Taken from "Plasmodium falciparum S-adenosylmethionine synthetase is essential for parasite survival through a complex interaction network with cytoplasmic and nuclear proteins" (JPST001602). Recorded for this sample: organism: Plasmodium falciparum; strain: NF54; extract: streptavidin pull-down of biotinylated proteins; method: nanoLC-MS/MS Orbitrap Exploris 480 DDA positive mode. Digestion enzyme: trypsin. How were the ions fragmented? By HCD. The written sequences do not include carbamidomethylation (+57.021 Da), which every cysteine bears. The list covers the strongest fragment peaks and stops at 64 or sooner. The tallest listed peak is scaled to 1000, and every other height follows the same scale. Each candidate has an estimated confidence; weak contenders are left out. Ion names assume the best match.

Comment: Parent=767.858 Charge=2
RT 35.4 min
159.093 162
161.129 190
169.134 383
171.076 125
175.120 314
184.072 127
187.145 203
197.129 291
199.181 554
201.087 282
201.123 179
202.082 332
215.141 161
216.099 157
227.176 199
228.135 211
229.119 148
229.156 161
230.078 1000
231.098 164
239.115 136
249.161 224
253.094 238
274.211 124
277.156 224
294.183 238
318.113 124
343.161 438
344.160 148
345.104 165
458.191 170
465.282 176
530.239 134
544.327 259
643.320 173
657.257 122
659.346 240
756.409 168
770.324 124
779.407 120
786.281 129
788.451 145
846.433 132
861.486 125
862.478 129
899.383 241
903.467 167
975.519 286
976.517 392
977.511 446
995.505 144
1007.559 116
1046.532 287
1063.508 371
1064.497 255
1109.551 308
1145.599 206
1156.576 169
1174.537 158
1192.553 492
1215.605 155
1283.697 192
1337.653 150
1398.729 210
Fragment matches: 202.082 is a2 | 230.078 is b2 | 277.156 is y2-NH3 | 294.183 is y2 | 343.161 is b3 | 544.327 is y4 | 788.451 is y6 | 1063.508 is y8 | 1174.537 is y9-H2O | 1192.553 is y9
Leading candidate: NDIECDMLHIFK (99%)
Modifications: only the fixed ones
Explained intensity: 25%
Bonds covered: 6 of 11
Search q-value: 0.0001
Neutral mass: 1533.701 Da
Residues the ladder does not order: N1-D2, C5-D6, M7-L8, H9-I10, F11-K12